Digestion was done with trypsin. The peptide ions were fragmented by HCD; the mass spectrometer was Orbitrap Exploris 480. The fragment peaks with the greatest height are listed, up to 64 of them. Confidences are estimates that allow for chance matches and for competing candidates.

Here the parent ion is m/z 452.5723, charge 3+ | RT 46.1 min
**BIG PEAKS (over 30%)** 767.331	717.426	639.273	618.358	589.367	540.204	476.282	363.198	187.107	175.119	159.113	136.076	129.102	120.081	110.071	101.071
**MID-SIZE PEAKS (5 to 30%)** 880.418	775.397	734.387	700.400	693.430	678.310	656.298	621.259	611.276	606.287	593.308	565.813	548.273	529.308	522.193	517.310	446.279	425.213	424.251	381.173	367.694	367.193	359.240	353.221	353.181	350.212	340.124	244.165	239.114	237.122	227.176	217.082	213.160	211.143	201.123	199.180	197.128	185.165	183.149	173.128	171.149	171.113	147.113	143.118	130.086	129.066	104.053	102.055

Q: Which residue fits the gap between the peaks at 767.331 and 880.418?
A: The spacing of 113.087 matches leucine or isoleucine (L/I), whose residue mass is 113.084.

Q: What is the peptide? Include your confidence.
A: HTDEGVQIISTR
Conf.: highly likely

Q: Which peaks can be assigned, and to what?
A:
Imm-Q 101.07
Imm-E 102.06
Imm-H 110.07
int IS-28 173.13
y(1) 175.12
int II-28 199.18
int IS 201.12
int TD 217.08
int II 227.18
b(2) 239.11
y(6)-18^2 350.21
y(3) 363.20
y(4) 476.28
b(5)-18 522.19
b(5) 540.20
y(5) 589.37
a(6) 611.28
b(6)-18 621.26
b(6) 639.27
y(6)-17 700.40
y(6) 717.43
b(7) 767.33
b(8) 880.42

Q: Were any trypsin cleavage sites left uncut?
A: None were missed.

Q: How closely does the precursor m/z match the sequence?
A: By calculation the m/z is 452.5686, which means an error of +8.1 ppm.

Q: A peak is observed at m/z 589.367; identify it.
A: The ion y(5) accounts for m/z 589.367: the last 5 residues (IISTR), charge 1+.